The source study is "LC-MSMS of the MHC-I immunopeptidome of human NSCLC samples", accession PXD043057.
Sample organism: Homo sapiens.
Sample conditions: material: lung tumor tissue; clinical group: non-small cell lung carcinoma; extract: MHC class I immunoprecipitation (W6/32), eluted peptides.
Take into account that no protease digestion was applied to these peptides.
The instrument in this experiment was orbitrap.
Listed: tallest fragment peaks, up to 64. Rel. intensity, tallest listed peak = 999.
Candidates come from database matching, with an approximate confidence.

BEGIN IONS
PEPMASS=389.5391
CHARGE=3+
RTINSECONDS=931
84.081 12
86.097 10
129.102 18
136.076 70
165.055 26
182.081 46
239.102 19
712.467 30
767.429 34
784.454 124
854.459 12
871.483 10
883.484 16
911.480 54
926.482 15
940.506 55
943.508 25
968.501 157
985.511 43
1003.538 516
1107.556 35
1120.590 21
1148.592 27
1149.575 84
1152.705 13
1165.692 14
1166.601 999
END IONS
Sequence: RRLSRDSGGY, 90%
Modified residues: none
Calculated monoisotopic mass: 1165.5952 Da
Bonds covered: 4 of 9
From protein: Protein tyrosine phosphatase receptor type C-associated protein (PTPRCAP, Q14761)
Location: 55-64
Taxon: Homo sapiens
Measured neutral mass: 1165.595 Da
Order not shown by the fragments: R1-D6
Interpreted peaks:
86.097	imm(L/I)
136.076	imm(Y)
182.081	y1+
239.102	y2+
767.429	b6-NH3+
784.454	b6+
854.459	b7-NH3+
871.483	b7+
911.480	b8-NH3+
968.501	b9-NH3+
1166.601	p+